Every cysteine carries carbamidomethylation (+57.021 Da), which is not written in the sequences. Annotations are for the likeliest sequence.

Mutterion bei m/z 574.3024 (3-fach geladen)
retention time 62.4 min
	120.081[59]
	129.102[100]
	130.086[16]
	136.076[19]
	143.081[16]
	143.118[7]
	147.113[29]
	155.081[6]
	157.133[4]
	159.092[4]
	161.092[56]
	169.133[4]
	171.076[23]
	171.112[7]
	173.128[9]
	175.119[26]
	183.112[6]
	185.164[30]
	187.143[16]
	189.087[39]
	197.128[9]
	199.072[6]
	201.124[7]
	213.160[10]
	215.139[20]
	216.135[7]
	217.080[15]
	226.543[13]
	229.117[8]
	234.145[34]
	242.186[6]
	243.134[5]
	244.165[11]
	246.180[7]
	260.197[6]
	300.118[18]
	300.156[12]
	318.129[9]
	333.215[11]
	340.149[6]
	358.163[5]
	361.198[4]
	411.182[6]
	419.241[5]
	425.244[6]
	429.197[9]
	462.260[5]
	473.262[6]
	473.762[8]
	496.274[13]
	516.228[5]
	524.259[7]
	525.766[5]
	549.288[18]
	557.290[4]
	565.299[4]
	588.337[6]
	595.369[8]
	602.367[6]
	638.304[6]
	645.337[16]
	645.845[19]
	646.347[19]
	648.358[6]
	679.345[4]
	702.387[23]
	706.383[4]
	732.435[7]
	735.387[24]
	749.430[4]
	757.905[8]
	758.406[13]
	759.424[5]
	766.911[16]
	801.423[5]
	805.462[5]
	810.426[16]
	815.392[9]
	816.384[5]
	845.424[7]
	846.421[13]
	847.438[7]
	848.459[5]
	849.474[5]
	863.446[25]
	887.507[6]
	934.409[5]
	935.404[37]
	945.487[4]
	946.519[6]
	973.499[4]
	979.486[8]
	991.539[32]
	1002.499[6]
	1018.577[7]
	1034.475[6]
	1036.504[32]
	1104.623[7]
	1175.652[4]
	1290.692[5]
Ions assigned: y1-H2O 129.10 | y1-NH3 130.09 | y1 147.11 | a2 161.09 | b2-H2O 171.08 | b2 189.09 | y2-H2O 216.14 | y2 234.15 | b3-H2O 300.12 | int IDA 300.16 | b3 318.13 | y3 333.22 | int EID-H2O 340.15 | int EID 358.16 | int EIDA 429.20 | y4 462.26 | y9(2+) 496.27 | y5 549.29 | y11(2+) 588.34 | y12(2+) 645.85 | y12(2+) M+1 646.35 | y6 648.36 | y13(2+) 702.39 | y7 735.39 | y14-H2O(2+) 757.91 | y14-NH3(2+) 758.41 | y14(2+) 766.91 | y15-H2O(2+) 801.42 | y15(2+) 810.43 | y8-NH3 846.42 | y8 863.45 | y9 991.54 | y10 1104.62 | y11 1175.65 | y12 1290.69
Interpretation: TSEIDAIKQSVSEVSK
Posterior probability: 0.99
Close rivals: none
Mods: none | Elemental formula: C72H125N19O29 | Monoisotopic mass: 1719.8891 Da | Precursor mass error: -2.1 ppm | Backbone bonds with an ion: 15 of 15 | From protein: S-layer protein (Ferpe_1133, H9UCJ1) | Residues: 277-292 | Measured neutral mass: 1719.885 Da

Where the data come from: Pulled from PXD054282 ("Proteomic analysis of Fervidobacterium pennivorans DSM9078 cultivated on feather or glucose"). Sample from Fervidobacterium pennivorans DSM 9078. Digested with trypsin. Source instrument: Orbitrap Exploris 480.